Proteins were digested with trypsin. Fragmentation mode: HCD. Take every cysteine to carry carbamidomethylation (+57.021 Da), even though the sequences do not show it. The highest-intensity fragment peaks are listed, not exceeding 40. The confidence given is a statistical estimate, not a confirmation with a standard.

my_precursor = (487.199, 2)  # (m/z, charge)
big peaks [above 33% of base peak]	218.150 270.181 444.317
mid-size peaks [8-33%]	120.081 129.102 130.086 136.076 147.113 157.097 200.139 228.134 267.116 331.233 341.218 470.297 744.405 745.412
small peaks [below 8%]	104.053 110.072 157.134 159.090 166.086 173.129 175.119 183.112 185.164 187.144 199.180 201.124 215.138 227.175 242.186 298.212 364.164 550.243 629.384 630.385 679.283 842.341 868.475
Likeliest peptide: MYEWCGK
Estimated confidence: 90%
Modified residues: only the fixed ones; Chemical formula: C43H60N10O12S2; Matched intensity: 19%; Cleavages seen: 5 of 6; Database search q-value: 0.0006; Protein: pH-responsive protein 1 (PHR1, P43076); Taxon: Candida albicans; Neutral mass: 972.383 Da; Specificity: one end was not made by the enzyme
Labelled peaks: 104.05 is immonium M | 129.10 is y1-H2O+ | 130.09 is y1-NH3+ | 136.08 is immonium Y | 147.11 is y1+ | 159.09 is immonium W | 267.12 is a2+ | 364.16 is y3+ | 550.24 is y4+ | 679.28 is y5+ | 842.34 is y6+